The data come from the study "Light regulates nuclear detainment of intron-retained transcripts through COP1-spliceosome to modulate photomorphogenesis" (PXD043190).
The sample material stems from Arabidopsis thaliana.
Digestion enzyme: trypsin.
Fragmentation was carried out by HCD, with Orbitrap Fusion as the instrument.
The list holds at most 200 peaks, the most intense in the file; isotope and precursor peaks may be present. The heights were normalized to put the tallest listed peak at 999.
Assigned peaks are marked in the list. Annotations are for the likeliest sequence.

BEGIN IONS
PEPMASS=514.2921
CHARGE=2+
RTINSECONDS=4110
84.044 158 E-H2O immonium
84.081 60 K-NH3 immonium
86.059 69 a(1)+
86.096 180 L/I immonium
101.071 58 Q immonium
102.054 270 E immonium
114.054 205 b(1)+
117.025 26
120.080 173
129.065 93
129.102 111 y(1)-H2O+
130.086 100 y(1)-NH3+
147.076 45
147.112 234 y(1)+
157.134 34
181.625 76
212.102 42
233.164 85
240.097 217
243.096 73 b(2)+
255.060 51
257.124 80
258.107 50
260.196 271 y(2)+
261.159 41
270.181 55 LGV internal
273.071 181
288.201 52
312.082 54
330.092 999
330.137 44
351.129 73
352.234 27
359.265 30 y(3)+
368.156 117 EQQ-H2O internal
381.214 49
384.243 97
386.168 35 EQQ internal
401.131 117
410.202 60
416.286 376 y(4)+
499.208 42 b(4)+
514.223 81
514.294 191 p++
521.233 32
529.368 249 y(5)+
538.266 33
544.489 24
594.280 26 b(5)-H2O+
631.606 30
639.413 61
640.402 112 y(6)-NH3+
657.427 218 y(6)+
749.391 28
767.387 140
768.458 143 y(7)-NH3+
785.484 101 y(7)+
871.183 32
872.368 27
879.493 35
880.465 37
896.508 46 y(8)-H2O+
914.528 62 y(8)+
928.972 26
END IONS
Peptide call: [+42.0106]-AEQQLGVLK
How sure: 99%
Modified residues: acetylation on the N-terminus | Elemental formula: C45H78N12O15 | Calculated mass: 1026.5710 Da | Precursor mass error: -1.3 ppm | Explained intensity: 52% | Bond coverage: 8 of 8 | Neutral mass: 1026.570 Da | Residues whose order the peaks leave open: none